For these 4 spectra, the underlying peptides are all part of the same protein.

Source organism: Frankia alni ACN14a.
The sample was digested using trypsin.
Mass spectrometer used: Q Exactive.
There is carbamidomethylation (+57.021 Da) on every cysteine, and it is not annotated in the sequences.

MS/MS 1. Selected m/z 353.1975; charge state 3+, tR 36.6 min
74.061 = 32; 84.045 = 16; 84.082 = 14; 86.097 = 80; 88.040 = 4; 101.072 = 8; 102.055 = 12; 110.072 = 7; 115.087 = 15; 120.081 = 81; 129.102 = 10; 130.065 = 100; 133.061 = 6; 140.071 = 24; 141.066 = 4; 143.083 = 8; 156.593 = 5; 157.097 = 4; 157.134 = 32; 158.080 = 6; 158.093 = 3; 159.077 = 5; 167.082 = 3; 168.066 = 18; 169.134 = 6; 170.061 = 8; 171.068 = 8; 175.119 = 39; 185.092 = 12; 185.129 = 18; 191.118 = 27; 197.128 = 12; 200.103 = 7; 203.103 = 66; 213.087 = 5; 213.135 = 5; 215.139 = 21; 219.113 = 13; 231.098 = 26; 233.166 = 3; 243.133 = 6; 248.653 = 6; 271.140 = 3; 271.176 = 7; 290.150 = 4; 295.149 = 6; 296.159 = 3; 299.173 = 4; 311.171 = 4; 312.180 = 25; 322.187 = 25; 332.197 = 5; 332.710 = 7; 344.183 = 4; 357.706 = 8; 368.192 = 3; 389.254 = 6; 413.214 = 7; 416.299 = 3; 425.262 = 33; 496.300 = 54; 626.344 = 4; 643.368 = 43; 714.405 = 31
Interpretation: TELAFALHR [99%]
Assigned peaks: [(74.061, "a1"), (84.045, "immonium E-H2O"), (86.097, "immonium L/I"), (102.055, "immonium E"), (110.072, "immonium H"), (120.081, "immonium F"), (156.593, "y2^2"), (157.134, "internal LA-CO"), (158.093, "y1-NH3"), (175.119, "y1"), (185.129, "internal LA"), (191.118, "internal AF-CO"), (203.103, "a2"), (213.087, "b2-H2O"), (213.135, "y3^2"), (215.139, "internal EL-CO"), (219.113, "internal AF"), (231.098, "b2"), (243.133, "internal EL"), (248.653, "y4^2"), (290.150, "internal AFA"), (295.149, "y2-NH3"), (312.180, "y2"), (322.187, "y5^2"), (332.197, "internal LAF"), (344.183, "b3"), (357.706, "y6^2"), (425.262, "y3"), (496.300, "y4"), (626.344, "y5-NH3"), (643.368, "y5"), (714.405, "y6")]

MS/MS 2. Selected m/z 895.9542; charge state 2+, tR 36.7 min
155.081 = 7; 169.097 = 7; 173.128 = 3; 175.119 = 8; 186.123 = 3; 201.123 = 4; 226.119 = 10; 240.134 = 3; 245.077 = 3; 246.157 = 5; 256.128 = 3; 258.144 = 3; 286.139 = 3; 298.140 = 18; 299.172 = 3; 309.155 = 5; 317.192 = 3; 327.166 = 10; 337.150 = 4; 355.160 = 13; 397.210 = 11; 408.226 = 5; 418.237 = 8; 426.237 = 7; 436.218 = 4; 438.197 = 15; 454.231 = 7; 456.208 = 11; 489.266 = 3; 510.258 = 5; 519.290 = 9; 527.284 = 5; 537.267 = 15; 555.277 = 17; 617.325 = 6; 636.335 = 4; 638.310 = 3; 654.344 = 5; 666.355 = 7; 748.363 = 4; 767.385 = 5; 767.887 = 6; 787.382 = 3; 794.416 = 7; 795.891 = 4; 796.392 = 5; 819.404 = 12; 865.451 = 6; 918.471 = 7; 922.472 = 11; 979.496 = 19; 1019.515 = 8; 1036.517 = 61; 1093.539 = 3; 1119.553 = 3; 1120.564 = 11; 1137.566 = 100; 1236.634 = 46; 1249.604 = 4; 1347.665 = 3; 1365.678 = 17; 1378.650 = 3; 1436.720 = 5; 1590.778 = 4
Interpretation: VTGPAEVTGGGAQFTTAAR [99%]
Assigned peaks: [(155.081, "internal GP"), (169.097, "internal PA"), (173.128, "a2"), (175.119, "y1"), (201.123, "b2"), (226.119, "internal GPA"), (240.134, "b3-H2O"), (246.157, "y2"), (256.128, "internal TGP"), (258.144, "b3"), (298.140, "internal PAE"), (317.192, "y3"), (327.166, "internal TGPA"), (355.160, "internal GPAE"), (397.210, "internal PAEV"), (408.226, "b5-H2O"), (418.237, "y4"), (426.237, "b5"), (519.290, "y5"), (527.284, "a6"), (537.267, "b6-H2O"), (555.277, "b6"), (636.335, "b7-H2O"), (654.344, "b7"), (666.355, "y6"), (767.385, "y16^2"), (767.887, "y16^2 isotope"), (787.382, "y17-NH3^2"), (794.416, "y7"), (795.891, "y17^2"), (796.392, "y17^2 isotope"), (865.451, "y8"), (922.472, "y9"), (979.496, "y10"), (1036.517, "y11"), (1119.553, "y12-H2O"), (1137.566, "y12"), (1236.634, "y13"), (1347.665, "y14-H2O"), (1365.678, "y14"), (1436.720, "y15"), (1590.778, "y17")]
Another precursor seems to contribute: VADEEETTVAMGAAAAEK (2+, m/z 896.91): b3 286.139, y5 489.266, y7 617.325, y8 748.363, y9 819.404, y10 918.471, y11 1019.515, y12 1120.564, y13 1249.604, y14 1378.650

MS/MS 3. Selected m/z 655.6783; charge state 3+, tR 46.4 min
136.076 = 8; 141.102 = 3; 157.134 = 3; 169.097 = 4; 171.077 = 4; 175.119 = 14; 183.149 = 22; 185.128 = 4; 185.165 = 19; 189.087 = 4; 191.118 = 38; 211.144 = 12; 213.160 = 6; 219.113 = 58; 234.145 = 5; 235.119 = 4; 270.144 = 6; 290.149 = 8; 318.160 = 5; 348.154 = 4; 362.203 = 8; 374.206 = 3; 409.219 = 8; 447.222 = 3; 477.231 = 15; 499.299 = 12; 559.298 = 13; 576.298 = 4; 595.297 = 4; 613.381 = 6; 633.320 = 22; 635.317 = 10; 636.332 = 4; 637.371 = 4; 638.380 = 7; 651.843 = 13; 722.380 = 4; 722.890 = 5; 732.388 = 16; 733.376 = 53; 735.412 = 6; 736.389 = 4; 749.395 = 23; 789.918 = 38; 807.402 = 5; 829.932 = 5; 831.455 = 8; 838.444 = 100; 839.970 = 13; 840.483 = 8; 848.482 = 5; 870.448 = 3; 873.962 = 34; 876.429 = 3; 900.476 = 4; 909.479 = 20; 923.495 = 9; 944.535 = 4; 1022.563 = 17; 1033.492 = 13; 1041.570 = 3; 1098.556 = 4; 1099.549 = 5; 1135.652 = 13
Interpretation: FAAPLYLRPEATPEYAR [99%]
Assigned peaks: [(136.076, "immonium Y"), (141.102, "internal AP-CO"), (169.097, "internal AP"), (175.119, "y1"), (183.149, "internal PL-CO"), (191.118, "a2"), (211.144, "internal PL"), (219.113, "b2"), (270.144, "internal ATP"), (290.149, "b3"), (318.160, "y5^2"), (374.206, "internal PLY"), (409.219, "y3"), (559.298, "y14^3"), (595.297, "y10^2"), (635.317, "y5"), (651.843, "y11^2"), (733.376, "y12^2"), (789.918, "y13^2"), (807.402, "y7"), (829.932, "y14-NH3^2"), (838.444, "y14^2"), (873.962, "y15^2"), (900.476, "y16-H2O^2"), (909.479, "y16^2"), (1033.492, "y9")]

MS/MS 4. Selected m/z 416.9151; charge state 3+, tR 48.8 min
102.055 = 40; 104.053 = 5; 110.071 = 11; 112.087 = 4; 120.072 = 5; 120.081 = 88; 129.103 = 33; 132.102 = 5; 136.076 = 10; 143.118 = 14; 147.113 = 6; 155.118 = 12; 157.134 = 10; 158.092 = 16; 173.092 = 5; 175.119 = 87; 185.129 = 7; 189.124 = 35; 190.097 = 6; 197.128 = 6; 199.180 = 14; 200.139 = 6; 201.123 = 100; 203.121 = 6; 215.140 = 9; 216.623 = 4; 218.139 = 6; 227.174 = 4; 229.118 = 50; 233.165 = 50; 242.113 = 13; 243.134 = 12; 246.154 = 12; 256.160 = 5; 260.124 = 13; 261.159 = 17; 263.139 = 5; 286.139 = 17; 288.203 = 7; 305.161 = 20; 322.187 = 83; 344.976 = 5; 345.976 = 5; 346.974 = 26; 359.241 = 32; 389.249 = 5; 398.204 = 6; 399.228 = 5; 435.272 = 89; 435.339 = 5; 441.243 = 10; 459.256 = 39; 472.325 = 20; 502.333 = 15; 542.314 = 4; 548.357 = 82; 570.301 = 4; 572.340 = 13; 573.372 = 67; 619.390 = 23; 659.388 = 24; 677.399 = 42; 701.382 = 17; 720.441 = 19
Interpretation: AKSTALELLFR [99%]
Assigned peaks: [(102.055, "immonium E"), (112.087, "immonium R-NH3"), (120.081, "immonium F"), (157.134, "internal AL-CO"), (158.092, "y1-NH3"), (173.092, "internal TA"), (175.119, "y1"), (185.129, "internal AL"), (199.180, "internal LL-CO"), (200.139, "b2"), (215.140, "internal LE-CO"), (218.139, "y3^2"), (227.174, "internal LL"), (233.165, "internal LF-CO"), (242.113, "internal STA-H2O"), (243.134, "internal LE"), (260.124, "internal STA"), (261.159, "internal LF"), (305.161, "y2-NH3"), (322.187, "y2"), (399.228, "b8-NH3^2"), (435.272, "y3"), (441.243, "b5-H2O"), (459.256, "b5"), (548.357, "y4"), (572.340, "b6"), (659.388, "y5-H2O"), (677.399, "y5"), (701.382, "b7")]

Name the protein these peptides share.
4-alpha-glucanotransferase (malQ, Q0RPM8).

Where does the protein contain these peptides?
FAAPLYLRPEATPEYAR (260-276), AKSTALELLFR (310-320), VTGPAEVTGGGAQFTTAAR (666-684), TELAFALHR (685-693).

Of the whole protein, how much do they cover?
Coverage: 56 of 792 residues, 7%.